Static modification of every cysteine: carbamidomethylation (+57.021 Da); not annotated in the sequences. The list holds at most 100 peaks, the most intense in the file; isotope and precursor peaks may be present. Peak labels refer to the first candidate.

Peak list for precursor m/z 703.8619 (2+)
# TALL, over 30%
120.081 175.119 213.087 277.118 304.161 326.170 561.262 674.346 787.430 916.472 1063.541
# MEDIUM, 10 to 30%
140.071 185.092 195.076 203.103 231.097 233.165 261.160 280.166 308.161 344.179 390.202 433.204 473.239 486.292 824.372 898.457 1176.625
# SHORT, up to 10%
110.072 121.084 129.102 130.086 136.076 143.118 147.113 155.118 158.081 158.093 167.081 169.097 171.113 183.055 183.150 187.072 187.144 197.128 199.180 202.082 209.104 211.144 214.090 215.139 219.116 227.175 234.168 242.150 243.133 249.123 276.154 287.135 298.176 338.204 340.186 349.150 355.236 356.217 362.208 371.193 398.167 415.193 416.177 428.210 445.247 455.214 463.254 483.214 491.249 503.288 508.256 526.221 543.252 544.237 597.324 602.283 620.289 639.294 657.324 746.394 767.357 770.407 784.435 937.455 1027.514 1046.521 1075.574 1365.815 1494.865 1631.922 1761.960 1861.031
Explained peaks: 120.081 = imm F, 121.084 = imm F 13C, 158.093 = y1-NH3, 175.119 = y1, 187.144 = internal TL-CO, 197.128 = internal TL-H2O, 199.180 = internal IL-CO, 203.103 = a2, 213.087 = b2-H2O, 214.090 = b2-H2O 13C, 215.139 = internal TL, 227.175 = internal IL, 231.097 = b2, 233.165 = internal LF-CO, 234.168 = internal LF-CO 13C, 242.150 = internal LQ, 243.133 = internal EI, 249.123 = internal FE-CO, 261.160 = internal LF, 277.118 = internal FE, 287.135 = y2-NH3, 304.161 = y2, 326.170 = b3-H2O, 338.204 = internal EIL-H2O, 344.179 = b3, 355.236 = internal ILQ, 356.217 = internal EIL, 362.208 = internal TLF, 371.193 = internal LQE, 390.202 = internal LFE, 415.193 = y3-H2O, 416.177 = y3-NH3, 433.204 = y3, 463.254 = a4, 473.239 = b4-H2O, 491.249 = b4, 503.288 = internal LFEI, 543.252 = y4-H2O, 544.237 = y4-NH3, 561.262 = y4, 602.283 = b5-H2O, 620.289 = b5, 657.324 = y5-NH3, 674.346 = y5, 770.407 = y6-NH3, 787.430 = y6, 898.457 = y7-H2O, 916.472 = y7, 1046.521 = y8-NH3, 1063.541 = y8, 1176.625 = y9
Peptide call: ETLFEILQEER, high, 99%
Chemical formula: C62H99N15O22
Theoretical neutral mass: 1405.7089 Da
Precursor error: +0.2 ppm
Bond coverage: 9 of 10
Stretches of unproven order: E1-T2

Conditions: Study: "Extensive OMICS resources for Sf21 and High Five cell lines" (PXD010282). The study covers Spodoptera frugiperda and Trichoplusia ni. The proteins underwent trypsin digestion. Processing: isotope clusters collapsed and converted to charge 1; other peaks left as measured.